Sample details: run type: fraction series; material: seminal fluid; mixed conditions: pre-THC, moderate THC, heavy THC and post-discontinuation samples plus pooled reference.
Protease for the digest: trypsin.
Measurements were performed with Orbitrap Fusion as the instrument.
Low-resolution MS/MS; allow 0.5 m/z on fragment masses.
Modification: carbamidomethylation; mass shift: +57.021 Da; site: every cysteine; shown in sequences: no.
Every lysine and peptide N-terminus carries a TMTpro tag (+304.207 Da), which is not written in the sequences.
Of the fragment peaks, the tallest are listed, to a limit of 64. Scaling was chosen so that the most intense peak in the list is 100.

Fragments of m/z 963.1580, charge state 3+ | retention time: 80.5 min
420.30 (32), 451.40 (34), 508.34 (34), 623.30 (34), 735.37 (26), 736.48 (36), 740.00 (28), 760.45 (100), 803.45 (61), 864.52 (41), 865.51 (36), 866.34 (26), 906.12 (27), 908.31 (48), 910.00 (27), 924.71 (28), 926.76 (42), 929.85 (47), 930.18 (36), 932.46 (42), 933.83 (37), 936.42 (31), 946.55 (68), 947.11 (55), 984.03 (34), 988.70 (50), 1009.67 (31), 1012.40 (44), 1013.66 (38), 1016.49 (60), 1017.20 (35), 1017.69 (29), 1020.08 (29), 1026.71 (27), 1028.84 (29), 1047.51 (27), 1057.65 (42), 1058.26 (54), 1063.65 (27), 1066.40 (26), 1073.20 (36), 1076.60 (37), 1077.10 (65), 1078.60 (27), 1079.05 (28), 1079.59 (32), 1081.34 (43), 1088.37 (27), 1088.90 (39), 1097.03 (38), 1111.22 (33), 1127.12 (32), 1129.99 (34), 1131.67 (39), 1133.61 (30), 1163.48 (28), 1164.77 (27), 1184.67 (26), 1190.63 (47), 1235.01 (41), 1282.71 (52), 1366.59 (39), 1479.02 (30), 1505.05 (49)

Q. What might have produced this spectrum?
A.
- DTSTGVHCSCPVGFTLQLDGK [99%]

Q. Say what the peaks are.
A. 420.30 -> b1, 451.40 -> y1, 508.34 -> y2, 623.30 -> y3, 736.48 -> y4, 740.00 -> y11++, 803.45 -> b12++, 864.52 -> y5, 1012.40 -> b16++ or y15++, 1076.60 -> b17++, 1078.60 -> y7, 1190.63 -> b19++, 1235.01 -> y20++, 1282.71 -> y9, 1479.02 -> y11

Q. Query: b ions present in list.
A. b1, b12, b17 and b19.

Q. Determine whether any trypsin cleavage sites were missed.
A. None were missed.

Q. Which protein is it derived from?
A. Signal peptide, CUB and EGF-like domain-containing protein 2 (SCUBE2, A0A1D5REG4), residues 345 to 365 (other genes whose proteins hold it: 1).